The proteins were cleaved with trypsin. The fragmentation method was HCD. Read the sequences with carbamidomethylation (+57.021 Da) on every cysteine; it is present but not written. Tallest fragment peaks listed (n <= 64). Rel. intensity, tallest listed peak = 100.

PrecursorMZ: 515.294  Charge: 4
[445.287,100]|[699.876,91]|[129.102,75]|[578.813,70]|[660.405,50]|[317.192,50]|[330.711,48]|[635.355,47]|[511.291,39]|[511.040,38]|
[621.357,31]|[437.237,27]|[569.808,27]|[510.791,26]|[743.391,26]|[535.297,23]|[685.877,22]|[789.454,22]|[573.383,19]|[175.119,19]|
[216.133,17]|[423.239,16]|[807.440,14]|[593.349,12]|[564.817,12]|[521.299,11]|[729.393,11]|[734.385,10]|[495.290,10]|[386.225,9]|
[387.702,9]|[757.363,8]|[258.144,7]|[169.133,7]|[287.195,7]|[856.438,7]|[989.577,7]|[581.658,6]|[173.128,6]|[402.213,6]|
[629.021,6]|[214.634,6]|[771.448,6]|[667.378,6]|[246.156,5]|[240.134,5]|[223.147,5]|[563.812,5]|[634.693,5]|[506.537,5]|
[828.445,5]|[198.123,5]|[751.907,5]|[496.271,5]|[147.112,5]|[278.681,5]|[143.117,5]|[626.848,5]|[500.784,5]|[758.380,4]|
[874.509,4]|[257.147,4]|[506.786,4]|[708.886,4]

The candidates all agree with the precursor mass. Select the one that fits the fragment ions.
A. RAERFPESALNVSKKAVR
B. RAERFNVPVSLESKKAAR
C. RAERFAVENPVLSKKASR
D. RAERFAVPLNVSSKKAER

Answer: B, RAERFNVPVSLESKKAAR.

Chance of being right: 99%
Peak labels:
ion	m/z
y1	175.119
int SK-H2O	198.123
y4-NH3++	214.634
int SK	216.133
y4++	223.147
y2	246.156
b4++	257.147
y5-NH3++	278.681
y5++	287.195
y3	317.192
y6++	330.711
y7-H2O++	386.225
b6++	387.702
b7++	437.237
y4	445.287
y9++	495.290
parent-H2O++++	510.791
parent-NH3++++	511.040
parent-NH3++++ isotope	511.291
b9++	535.297
b10-H2O++	569.808
y5	573.383
b10++	578.813
y11++	593.349
b11-NH3++	626.848
y17+++	634.693
b11++	635.355
b12++	699.876
b13-H2O++	734.385
b13++	743.391
y7-H2O	771.448
y7	789.454
b14++	807.440
b7-NH3	856.438
y9	989.577